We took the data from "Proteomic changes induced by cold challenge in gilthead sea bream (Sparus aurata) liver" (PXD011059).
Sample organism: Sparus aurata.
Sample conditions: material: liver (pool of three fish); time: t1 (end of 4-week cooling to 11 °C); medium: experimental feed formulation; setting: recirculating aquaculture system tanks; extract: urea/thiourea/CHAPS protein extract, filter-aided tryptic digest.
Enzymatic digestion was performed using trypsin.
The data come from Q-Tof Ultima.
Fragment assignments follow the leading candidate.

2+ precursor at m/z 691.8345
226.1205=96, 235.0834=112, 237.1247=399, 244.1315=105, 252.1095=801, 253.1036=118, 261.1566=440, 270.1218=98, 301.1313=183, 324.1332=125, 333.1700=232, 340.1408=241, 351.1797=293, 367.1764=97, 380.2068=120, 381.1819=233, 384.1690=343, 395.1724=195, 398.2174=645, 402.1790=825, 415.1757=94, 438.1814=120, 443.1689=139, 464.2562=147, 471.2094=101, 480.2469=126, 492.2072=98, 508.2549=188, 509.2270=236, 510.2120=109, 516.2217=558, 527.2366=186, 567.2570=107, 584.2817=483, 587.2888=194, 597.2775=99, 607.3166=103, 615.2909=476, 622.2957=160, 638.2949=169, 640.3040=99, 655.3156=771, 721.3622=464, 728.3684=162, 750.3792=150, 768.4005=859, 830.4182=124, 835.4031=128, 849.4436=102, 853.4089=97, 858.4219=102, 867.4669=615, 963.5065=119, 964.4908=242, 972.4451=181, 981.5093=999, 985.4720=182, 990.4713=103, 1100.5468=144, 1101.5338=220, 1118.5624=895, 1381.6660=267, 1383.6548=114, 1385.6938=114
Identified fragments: 237.1247 [a2], 244.1315 [y2-NH3], 252.1095 [int HN], 261.1566 [y2], 301.1313 [int YH], 324.1332 [int GEH], 351.1797 [int HNV], 380.2068 [y3-H2O], 381.1819 [y3-NH3], 384.1690 [b3-H2O], 398.2174 [y3], 402.1790 [b3], 415.1757 [int YHN], 516.2217 [b4], 567.2570 [y5-NH3], 584.2817 [y5], 597.2775 [b5-H2O], 615.2909 [b5], 638.2949 [y6-NH3], 655.3156 [y6], 728.3684 [b6], 750.3792 [y7-H2O], 768.4005 [y7], 849.4436 [y8-H2O], 867.4669 [y8], 963.5065 [y9-H2O], 964.4908 [y9-NH3], 981.5093 [y9], 985.4720 [b9], 1100.5468 [y10-H2O], 1101.5338 [y10-NH3], 1118.5624 [y10]
Putative peptide: TYHNVIAGEHNK (prob. 99%)
Mods: none
Formula: C60H91N19O19
Calculated mass: 1381.6739 Da
Precursor error: -14.0 ppm
Explained intensity: 71%
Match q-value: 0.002
Neutral mass: 1381.654 Da